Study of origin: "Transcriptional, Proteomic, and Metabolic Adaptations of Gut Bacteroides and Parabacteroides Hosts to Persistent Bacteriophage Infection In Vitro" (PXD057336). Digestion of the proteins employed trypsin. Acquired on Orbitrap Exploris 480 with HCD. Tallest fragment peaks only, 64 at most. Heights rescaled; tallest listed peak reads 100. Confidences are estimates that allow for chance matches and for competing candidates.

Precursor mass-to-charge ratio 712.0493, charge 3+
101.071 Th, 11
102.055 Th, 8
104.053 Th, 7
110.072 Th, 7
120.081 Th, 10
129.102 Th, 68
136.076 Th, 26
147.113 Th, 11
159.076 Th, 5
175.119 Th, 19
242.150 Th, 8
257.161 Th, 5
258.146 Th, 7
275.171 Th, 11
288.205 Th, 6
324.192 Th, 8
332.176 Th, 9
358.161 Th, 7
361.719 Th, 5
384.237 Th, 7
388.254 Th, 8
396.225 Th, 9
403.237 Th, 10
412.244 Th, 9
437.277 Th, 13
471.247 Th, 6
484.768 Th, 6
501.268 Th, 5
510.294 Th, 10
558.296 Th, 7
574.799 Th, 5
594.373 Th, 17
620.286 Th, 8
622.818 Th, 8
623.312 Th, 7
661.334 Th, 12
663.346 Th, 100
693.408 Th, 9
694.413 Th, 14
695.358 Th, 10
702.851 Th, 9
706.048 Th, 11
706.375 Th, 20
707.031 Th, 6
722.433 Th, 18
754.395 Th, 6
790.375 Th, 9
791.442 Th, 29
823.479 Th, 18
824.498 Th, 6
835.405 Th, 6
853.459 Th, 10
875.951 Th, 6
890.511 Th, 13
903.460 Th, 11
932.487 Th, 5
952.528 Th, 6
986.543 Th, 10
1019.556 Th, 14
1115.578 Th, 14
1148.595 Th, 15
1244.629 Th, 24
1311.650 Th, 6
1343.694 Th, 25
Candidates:
- NRLPIQTYEEVKPYVER - 0.99
Mods: none; Formula: C96H152N26O29; Explained intensity: 60%; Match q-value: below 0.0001; Order not fixed by the main ion series: N1-L3, P4-I5, P13-E16
Fragment matches:
663.346	y(5)
791.442	y(6)
136.076	imm. Y
1343.694	b(11)
1244.629	b(10)
706.375	p-NH3 3+
175.119	y(1)
823.479	b(7)
722.433	b(6)
594.373	b(5)
1148.595	y(9)
1019.556	y(8)
1115.578	b(9)
890.511	y(7)
101.071	imm. Q
706.048	p-H2O 3+
986.543	b(8)
412.244	b(7) 2+
396.225	y(6) 2+
332.176	y(5) 2+
102.055	imm. E
242.150	int(IQ)
622.818	b(10) 2+
558.296	b(9) 2+
384.237	b(3)
358.161	int(EEV)
875.951	y(14) 2+
484.768	b(8)-H2O 2+
1311.650	y(10)
574.799	y(9) 2+
361.719	b(6) 2+